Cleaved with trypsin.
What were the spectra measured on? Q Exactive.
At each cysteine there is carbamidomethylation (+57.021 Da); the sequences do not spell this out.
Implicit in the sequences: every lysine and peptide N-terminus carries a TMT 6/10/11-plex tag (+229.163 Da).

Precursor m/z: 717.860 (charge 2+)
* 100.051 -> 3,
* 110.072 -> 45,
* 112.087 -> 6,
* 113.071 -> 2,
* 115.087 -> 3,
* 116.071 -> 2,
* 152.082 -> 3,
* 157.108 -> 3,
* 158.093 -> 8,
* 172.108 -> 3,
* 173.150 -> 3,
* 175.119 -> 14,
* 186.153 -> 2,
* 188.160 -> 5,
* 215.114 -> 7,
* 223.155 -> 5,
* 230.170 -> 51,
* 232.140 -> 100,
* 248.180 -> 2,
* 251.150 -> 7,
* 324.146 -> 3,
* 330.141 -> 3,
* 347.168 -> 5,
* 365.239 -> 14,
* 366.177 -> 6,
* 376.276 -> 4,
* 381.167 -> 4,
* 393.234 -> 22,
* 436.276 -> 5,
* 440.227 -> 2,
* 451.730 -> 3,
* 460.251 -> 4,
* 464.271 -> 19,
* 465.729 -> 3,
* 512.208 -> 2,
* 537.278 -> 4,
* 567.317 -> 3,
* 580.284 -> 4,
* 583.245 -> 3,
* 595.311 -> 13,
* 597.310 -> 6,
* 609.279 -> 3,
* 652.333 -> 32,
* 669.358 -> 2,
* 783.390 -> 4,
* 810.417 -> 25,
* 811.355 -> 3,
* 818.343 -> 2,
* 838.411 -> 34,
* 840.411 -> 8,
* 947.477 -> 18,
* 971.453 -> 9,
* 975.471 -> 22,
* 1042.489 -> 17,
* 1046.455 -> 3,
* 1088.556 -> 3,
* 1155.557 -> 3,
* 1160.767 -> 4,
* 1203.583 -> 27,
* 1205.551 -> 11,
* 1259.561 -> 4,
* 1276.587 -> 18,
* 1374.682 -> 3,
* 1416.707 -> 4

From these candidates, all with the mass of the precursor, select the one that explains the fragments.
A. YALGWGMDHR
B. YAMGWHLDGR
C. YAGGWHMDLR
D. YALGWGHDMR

The answer is B, YAMGWHLDGR. Counting the matched b and y ions gives 5 for A, 17 for B, 5 for C and 5 for D.

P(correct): 0.99
Peak annotations: {"110.07": "imm. H", "112.09": "imm. R-NH3", "157.11": "y(1)-H2O", "158.09": "y(1)-NH3", "175.12": "y(1)", "215.11": "y(2)-NH3", "223.16": "int. HL-CO", "230.17": "whole tag", "232.14": "y(2)", "251.15": "int. HL", "324.15": "int. WH", "330.14": "y(3)-NH3", "347.17": "y(3)", "365.24": "a(1)", "366.18": "int. HLD", "381.17": "int. GWH", "393.23": "b(1)", "436.28": "a(2)", "460.25": "y(4)", "464.27": "b(2)", "512.21": "int. MGWH", "567.32": "a(3)", "580.28": "y(5)-NH3", "595.31": "b(3)", "597.31": "y(5)", "652.33": "b(4)", "783.39": "y(6)", "810.42": "a(5)", "838.41": "b(5)", "840.41": "y(7)", "947.48": "a(6)", "971.45": "y(8)", "975.47": "b(6)", "1042.49": "y(9)", "1088.56": "b(7)", "1203.58": "b(8)"}